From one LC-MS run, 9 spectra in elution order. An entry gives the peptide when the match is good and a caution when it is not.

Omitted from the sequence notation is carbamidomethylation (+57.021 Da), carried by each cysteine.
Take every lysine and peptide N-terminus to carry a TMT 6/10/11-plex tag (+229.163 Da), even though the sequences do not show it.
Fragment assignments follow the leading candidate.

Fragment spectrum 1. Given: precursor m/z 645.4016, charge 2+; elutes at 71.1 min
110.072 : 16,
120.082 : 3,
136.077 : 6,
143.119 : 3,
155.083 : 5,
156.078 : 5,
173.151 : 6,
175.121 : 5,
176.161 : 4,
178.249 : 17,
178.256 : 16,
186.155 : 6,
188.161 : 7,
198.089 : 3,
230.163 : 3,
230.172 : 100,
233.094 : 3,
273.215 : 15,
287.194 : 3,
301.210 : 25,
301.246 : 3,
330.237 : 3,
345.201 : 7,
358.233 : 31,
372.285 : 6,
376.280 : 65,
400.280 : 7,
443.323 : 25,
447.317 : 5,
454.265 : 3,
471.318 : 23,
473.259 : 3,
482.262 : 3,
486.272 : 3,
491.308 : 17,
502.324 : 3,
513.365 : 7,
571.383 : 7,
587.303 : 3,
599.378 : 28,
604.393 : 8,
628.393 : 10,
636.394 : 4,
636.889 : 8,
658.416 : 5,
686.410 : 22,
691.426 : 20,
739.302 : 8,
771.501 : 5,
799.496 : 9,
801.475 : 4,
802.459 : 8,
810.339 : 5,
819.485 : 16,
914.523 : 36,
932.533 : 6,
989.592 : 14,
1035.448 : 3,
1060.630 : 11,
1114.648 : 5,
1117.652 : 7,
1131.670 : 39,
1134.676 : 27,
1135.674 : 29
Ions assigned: {"376.280": "y1", "491.308": "y2", "604.393": "y3", "691.426": "y4", "819.485": "y5", "989.592": "y7", "301.210": "b1", "358.233": "b2", "471.318": "b3", "599.378": "b4", "686.410": "b5", "799.496": "b6", "914.523": "b7", "801.475": "y5-H2O", "802.459": "y5-NH3", "273.215": "a1", "330.237": "a2", "443.323": "a3", "571.383": "a4", "658.416": "a5", "771.501": "a6", "636.394": "prec-H2O^2", "636.889": "prec-NH3^2", "230.172": "tag ion"}
Candidates: {"AGIQSIDK": "99%"}
Molecular formula: C51[13C]8H102N12[15N]2O17
Monoisotopic mass: 1288.7756 Da
Species: Desulfitobacterium hafniense
Observed mass: 1288.789 Da
Order not shown by the fragments: none

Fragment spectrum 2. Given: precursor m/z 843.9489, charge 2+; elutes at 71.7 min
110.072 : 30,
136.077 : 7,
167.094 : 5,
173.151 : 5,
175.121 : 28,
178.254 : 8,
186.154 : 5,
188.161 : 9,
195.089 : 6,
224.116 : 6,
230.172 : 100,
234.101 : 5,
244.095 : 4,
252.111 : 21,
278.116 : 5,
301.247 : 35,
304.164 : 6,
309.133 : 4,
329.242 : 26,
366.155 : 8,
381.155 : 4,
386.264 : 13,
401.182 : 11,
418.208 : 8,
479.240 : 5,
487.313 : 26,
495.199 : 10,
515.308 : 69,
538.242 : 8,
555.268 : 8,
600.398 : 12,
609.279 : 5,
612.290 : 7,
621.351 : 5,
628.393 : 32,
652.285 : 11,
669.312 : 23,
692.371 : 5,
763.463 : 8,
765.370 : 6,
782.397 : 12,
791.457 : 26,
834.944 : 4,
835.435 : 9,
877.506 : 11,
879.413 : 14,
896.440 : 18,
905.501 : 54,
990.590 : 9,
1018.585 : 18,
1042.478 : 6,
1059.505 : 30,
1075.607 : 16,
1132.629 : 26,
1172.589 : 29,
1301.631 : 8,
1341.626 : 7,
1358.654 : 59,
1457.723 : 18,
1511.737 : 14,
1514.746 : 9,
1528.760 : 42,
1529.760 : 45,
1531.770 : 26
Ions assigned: {"175.121": "y1", "304.164": "y2", "418.208": "y3", "555.268": "y4", "612.290": "y5", "669.312": "y6", "782.397": "y7", "896.440": "y8", "1059.505": "y9", "1172.589": "y10", "1301.631": "y11", "1358.654": "y12", "329.242": "b1", "386.264": "b2", "515.308": "b3", "628.393": "b4", "791.457": "b5", "905.501": "b6", "1018.585": "b7", "1075.607": "b8", "1132.629": "b9", "692.371": "b11^2", "401.182": "y3-NH3", "538.242": "y4-NH3", "652.285": "y6-NH3", "765.370": "y7-NH3", "879.413": "y8-NH3", "1042.478": "y9-NH3", "1341.626": "y12-NH3", "301.247": "a1", "487.313": "a3", "600.398": "a4", "763.463": "a5", "877.506": "a6", "990.590": "a7", "834.944": "prec-H2O^2", "835.435": "prec-NH3^2", "167.094": "internal GH-CO", "195.089": "internal GH", "224.116": "internal HN-CO", "244.095": "internal NE", "252.111": "internal HN", "278.116": "internal YN", "309.133": "internal GHN", "366.155": "internal GGHN", "381.155": "internal HNE", "110.072": "imm H", "136.077": "imm Y", "230.172": "tag ion"}
Candidates: {"VGEIYNIGGHNER": "99%"}
Molecular formula: C70[13C]4H116N21[15N]O23
Monoisotopic mass: 1685.8688 Da
Species: Desulfitobacterium hafniense
Observed mass: 1685.883 Da
Order not shown by the fragments: none

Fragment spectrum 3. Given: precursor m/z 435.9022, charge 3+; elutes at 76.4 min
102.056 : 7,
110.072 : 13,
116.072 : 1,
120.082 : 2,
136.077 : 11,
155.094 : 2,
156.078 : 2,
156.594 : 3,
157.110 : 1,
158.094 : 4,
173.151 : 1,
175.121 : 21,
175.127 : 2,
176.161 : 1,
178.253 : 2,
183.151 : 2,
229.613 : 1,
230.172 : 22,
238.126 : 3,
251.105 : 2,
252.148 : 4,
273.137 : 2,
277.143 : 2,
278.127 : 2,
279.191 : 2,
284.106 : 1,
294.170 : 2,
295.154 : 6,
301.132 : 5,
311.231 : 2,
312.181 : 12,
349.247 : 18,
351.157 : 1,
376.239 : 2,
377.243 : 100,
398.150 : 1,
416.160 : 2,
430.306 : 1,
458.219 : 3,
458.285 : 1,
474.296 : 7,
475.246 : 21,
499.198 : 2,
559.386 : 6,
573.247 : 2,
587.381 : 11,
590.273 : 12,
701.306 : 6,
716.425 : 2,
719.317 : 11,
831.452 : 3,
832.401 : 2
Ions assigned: {"175.121": "y1", "312.181": "y2", "156.594": "y2^2", "475.246": "y3", "238.126": "y3^2", "590.273": "y4", "719.317": "y5", "832.401": "y6", "377.243": "b1", "474.296": "b2", "587.381": "b3", "716.425": "b4", "831.452": "b5", "157.110": "y1-H2O", "158.094": "y1-NH3", "294.170": "y2-H2O", "295.154": "y2-NH3", "458.219": "y3-NH3", "229.613": "y3-NH3^2", "573.247": "y4-NH3", "701.306": "y5-H2O", "351.157": "y5-H2O^2", "349.247": "a1", "559.386": "a3", "273.137": "internal YH-CO", "301.132": "internal YH", "416.160": "internal DYH", "102.056": "imm E", "110.072": "imm H", "120.082": "imm F", "136.077": "imm Y", "230.172": "tag ion"}
Candidates: {"FPLEDYHR": "99%"}
Molecular formula: C58[13C]4H89N14[15N]O16
Monoisotopic mass: 1304.6716 Da
Species: Desulfitobacterium hafniense
Observed mass: 1304.685 Da
Order not shown by the fragments: none

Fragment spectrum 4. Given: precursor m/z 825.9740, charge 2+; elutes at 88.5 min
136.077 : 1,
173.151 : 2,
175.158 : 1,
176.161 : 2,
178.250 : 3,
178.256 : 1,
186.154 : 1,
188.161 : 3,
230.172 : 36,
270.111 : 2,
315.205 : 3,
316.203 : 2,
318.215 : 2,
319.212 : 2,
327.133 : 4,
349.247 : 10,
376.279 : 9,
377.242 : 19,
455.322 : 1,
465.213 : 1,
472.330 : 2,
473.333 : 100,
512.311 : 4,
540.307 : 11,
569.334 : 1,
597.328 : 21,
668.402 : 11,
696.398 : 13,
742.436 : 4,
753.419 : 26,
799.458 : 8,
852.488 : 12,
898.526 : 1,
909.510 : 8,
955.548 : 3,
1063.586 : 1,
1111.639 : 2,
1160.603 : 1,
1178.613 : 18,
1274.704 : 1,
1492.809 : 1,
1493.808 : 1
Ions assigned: {"376.279": "y1", "473.333": "y2", "742.436": "y5", "799.458": "y6", "898.526": "y7", "955.548": "y8", "1111.639": "y10", "1274.704": "y11", "377.242": "b1", "540.307": "b2", "597.328": "b3", "696.398": "b4", "753.419": "b5", "852.488": "b6", "909.510": "b7", "1063.586": "b9", "1178.613": "b10", "455.322": "y2-H2O", "1160.603": "b10-H2O", "349.247": "a1", "512.311": "a2", "569.334": "a3", "668.402": "a4", "270.111": "internal PGD", "327.133": "internal GPGD", "136.077": "imm Y", "230.172": "tag ion"}
Candidates: {"FYGVGVGPGDPK": "99%"}
Molecular formula: C72[13C]8H121N15[15N]2O20
Monoisotopic mass: 1649.9183 Da
Species: Desulfitobacterium hafniense
Observed mass: 1649.933 Da
Order not shown by the fragments: P8-G9

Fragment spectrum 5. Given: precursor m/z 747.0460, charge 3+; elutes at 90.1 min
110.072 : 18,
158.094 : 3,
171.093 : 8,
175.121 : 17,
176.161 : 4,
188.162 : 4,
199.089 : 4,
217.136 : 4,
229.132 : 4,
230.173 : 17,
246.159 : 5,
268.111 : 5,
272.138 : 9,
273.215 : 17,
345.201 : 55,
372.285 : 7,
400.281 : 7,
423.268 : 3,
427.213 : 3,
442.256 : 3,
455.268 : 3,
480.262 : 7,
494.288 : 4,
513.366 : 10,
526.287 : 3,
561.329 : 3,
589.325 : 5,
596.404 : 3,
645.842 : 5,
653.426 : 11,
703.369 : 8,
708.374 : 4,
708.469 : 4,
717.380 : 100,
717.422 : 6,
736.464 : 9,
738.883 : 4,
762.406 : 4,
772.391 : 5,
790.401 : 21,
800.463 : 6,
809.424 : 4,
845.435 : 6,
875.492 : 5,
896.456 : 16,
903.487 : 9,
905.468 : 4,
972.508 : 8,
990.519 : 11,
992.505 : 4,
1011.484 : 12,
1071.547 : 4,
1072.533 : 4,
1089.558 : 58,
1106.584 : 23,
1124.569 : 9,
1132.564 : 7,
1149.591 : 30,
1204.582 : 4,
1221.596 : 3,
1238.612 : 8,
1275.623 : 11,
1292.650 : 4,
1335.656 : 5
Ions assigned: {"175.121": "y1", "246.159": "y2", "480.262": "y4", "809.424": "y7", "896.456": "y8", "1011.484": "y9", "1124.569": "y10", "1238.612": "y11", "400.281": "b2", "513.366": "b3", "717.422": "b5", "158.094": "y1-NH3", "229.132": "y2-NH3", "1221.596": "y11-NH3", "596.404": "b4-CH4SO", "653.426": "b5-CH4SO", "800.463": "b6-CH4SO", "372.285": "a2", "110.072": "imm H", "230.173": "tag ion"}
Candidates: {"GILM(+15.99)GM(+15.99)HNLDSSIESFAR": "99%"}
Molecular formula: C92[13C]4H156N25[15N]O31S2
Monoisotopic mass: 2238.0976 Da
Species: Desulfitobacterium hafniense
Observed mass: 2238.116 Da
Order not shown by the fragments: G1-I2, M4-G5, M6-H7, S12-E14, S15-F16

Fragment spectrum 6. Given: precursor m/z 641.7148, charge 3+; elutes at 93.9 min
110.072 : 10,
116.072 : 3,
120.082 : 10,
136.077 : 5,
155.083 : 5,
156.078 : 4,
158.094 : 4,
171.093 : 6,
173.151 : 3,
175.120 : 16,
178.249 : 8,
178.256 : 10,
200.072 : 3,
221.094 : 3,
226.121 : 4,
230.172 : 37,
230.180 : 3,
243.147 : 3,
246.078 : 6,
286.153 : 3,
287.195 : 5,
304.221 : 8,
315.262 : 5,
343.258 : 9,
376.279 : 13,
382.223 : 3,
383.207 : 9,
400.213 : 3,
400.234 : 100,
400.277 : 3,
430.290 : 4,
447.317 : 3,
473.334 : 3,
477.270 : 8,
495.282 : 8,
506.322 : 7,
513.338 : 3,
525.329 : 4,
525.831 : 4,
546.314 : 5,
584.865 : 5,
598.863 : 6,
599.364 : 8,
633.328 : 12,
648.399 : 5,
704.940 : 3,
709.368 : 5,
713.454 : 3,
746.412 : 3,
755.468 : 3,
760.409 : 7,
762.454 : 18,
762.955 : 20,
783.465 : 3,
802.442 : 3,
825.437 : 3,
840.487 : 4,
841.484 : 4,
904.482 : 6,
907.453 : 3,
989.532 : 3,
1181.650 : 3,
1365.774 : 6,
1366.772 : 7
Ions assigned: {"175.120": "y1", "400.234": "y4", "343.258": "b1", "400.277": "b2", "525.329": "b5^2", "598.863": "b6^2", "648.399": "b7^2", "704.940": "b8^2", "762.454": "b9^2", "158.094": "y1-NH3", "286.153": "y3-NH3", "382.223": "y4-H2O", "383.207": "y4-NH3", "315.262": "a1", "155.083": "internal PG", "221.094": "internal GY", "226.121": "internal PGA", "120.082": "imm F", "136.077": "imm Y", "230.172": "tag ion", "525.831": "b5^2 13C", "599.364": "b6^2 13C", "762.955": "b9^2 13C"}
Candidates: {"LGYKEFVLDPGAR": "99%"}
Molecular formula: C84[13C]8H145N19[15N]2O23
Monoisotopic mass: 1922.1031 Da
Species: Desulfitobacterium hafniense
Observed mass: 1922.123 Da
Order not shown by the fragments: Y3-E5, P10-A12

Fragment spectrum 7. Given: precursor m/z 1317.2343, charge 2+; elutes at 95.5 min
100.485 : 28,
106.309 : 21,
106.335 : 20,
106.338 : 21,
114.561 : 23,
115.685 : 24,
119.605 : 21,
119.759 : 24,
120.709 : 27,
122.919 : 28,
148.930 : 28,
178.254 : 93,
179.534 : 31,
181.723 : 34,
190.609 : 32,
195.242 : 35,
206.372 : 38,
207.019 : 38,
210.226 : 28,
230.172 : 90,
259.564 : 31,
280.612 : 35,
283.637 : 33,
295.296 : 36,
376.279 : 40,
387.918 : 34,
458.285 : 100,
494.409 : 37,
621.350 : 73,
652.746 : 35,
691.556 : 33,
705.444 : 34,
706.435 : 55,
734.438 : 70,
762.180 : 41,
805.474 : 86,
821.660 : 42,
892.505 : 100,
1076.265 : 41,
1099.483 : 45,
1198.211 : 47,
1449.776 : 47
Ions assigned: {"376.279": "y1", "705.444": "y4", "458.285": "b2", "621.350": "b3", "734.438": "b4", "805.474": "b5", "892.505": "b6", "1449.776": "b11-H2O", "230.172": "tag ion"}
Candidates: {"LDYLASPHNNLAYVQTVEK": "90%"}
Molecular formula: C114[13C]8H191N27[15N]2O35
Monoisotopic mass: 2632.4266 Da
Species: Desulfitobacterium hafniense
Observed mass: 2632.454 Da
Order not shown by the fragments: L1-D2, P7-Q15, T16-E18

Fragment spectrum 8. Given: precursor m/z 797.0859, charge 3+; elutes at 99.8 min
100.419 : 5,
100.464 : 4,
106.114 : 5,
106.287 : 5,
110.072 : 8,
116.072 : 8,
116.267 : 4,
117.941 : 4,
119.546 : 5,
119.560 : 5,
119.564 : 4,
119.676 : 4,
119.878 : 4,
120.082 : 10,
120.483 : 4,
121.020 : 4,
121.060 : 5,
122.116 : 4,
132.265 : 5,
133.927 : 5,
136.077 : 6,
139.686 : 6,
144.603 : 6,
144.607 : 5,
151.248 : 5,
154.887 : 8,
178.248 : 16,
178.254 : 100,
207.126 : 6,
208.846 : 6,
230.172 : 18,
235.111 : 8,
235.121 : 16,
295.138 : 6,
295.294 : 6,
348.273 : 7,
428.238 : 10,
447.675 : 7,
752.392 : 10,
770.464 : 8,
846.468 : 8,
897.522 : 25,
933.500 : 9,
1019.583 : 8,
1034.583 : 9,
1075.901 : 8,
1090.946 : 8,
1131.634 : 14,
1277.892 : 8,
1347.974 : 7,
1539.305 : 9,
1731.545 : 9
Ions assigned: {"897.522": "y8", "1034.583": "y9", "1131.634": "y10", "752.392": "b4", "428.238": "b2-CH4SO", "110.072": "imm H", "120.082": "imm F", "230.172": "tag ion"}
Candidates: {"M(+15.99)DLFSASFNPHQIAPLAER": "60%"}
Observed mass: 2388.236 Da

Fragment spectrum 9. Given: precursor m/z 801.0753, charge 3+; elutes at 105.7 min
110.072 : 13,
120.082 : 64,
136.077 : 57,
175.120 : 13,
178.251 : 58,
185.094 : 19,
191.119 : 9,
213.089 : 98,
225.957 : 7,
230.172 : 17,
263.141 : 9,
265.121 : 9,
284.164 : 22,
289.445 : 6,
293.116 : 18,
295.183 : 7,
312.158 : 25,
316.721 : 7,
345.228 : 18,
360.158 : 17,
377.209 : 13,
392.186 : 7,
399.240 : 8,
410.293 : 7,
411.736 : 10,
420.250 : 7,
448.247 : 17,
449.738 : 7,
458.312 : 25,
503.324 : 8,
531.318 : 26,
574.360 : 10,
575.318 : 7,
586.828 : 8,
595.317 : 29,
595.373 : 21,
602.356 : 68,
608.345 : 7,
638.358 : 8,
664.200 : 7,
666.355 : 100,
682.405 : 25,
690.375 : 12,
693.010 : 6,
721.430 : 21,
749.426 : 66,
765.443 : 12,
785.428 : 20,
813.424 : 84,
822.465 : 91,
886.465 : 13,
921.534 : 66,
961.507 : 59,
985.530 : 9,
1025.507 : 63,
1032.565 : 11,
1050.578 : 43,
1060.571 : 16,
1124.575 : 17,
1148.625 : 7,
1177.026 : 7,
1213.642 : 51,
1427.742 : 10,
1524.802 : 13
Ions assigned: {"175.120": "y1", "345.228": "y3", "458.312": "y4", "595.373": "y5", "682.405": "y6", "886.465": "y8", "985.530": "y9", "377.209": "b1", "448.247": "b2", "595.317": "b3", "666.355": "b4", "813.424": "b5", "1025.507": "b7", "1124.575": "b8", "765.443": "y7-CH4SO", "822.465": "y8-CH4SO", "921.534": "y9-CH4SO", "1050.578": "y10-CH4SO", "1213.642": "y11-CH4SO", "1427.742": "y13-CH4SO", "1524.802": "y14-CH4SO", "531.318": "b3-CH4SO", "602.356": "b4-CH4SO", "749.426": "b5-CH4SO", "961.507": "b7-CH4SO", "1060.571": "b8-CH4SO", "420.250": "a2", "638.358": "a4", "785.428": "a5", "312.158": "internal PDV", "360.158": "internal FPD", "392.186": "internal VYE", "110.072": "imm H", "120.082": "imm F", "136.077": "imm Y", "230.172": "tag ion"}
Candidates: {"M(+15.99)AFAFPDVYEVGM(+15.99)SHLGLR": "99%"}
Molecular formula: C106[13C]4H166N25[15N]O30S2
Monoisotopic mass: 2400.1809 Da
Species: Desulfitobacterium hafniense
Observed mass: 2400.204 Da
Order not shown by the fragments: P6-D7, Y9-E10, G12-M13, G17-L18

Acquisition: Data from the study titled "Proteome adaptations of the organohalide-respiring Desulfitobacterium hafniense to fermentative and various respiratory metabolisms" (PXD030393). Taxonomy: Desulfitobacterium hafniense DCB-2. Conditions of this sample: strain: DCB-2; material: cells; extract: OFF-Gel peptide fraction; fraction: 05. Digestion was done with trypsin. For these measurements the instrument was Orbitrap Fusion Lumos and fragmentation was done by HCD.